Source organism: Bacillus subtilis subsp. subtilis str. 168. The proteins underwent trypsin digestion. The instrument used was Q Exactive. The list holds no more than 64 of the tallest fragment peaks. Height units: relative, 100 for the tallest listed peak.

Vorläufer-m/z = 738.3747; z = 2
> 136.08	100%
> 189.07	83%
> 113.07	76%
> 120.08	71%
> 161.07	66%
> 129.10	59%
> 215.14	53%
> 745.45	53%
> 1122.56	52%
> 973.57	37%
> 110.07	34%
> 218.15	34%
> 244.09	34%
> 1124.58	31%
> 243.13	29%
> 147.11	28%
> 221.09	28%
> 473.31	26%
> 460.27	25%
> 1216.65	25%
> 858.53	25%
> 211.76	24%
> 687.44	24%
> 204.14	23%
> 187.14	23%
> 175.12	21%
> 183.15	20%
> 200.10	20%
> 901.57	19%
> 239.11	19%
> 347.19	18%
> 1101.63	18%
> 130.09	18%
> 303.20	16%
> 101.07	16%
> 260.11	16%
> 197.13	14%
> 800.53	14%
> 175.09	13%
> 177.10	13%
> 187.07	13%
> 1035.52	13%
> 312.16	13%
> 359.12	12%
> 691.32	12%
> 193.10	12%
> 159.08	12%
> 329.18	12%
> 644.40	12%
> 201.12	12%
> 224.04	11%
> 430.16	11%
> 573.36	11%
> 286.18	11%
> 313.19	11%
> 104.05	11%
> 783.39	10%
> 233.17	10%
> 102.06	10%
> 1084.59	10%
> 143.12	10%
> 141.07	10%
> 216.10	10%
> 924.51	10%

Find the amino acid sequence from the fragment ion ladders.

For the precursor at m/z 738.3747 in charge state 2+, the neutral mass is 1474.735 Da.

Reading the y ions from the C-terminus, with water plus a proton (19.018) as the start:
y1 147.11: +128.09 = K
y2 218.15: +71.04 = A
y3 347.19: +129.04 = maybe E
y4 460.27: +113.08 = L/I
y5 573.36: +113.09 = L/I
y6 644.40: +71.04 = A
y7 745.45: +101.05 = T
y8 858.53: +113.08 = L/I
y9 973.57: +115.04 = D
y10 1101.63: +128.06 = Q
y11 1216.65: +115.02 = D
What is left from the last y ion to MH+: 259.09 = possibly C + R, or M + Q

b series read N-terminus first; origin at a proton (1.007):
b2 189.07: +188.06 = possibly G + M, or S + T
b3 260.11: +71.04 = A

These steps get as far as {188.06}ADQDLTALL{129.04}AK, leaving the gaps open. Each L may be isoleucine.

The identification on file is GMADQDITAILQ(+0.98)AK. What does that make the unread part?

The gap of 188.06 is GM, calculated 188.062.
The gap of 129.04 is Q(+0.98), calculated 129.043.
Calculated mass 1474.734 Da; observed 1474.735 Da.

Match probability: 99%
Peak annotations: 147.11 y1, 218.15 y2, 347.19 y3, 460.27 y4, 573.36 y5, 644.40 y6, 745.45 y7, 858.53 y8, 973.57 y9, 1101.63 y10, 1216.65 y11, 189.07 b2, 260.11 b3, 129.10 y1-H2O, 130.09 y1-NH3, 201.12 y2-NH3, 329.18 y3-H2O, 1084.59 y10-NH3, 161.07 a2, 286.18 ITA internal, 359.12 DQD internal, 430.16 ADQD internal, 101.07 imm Q, 104.05 imm M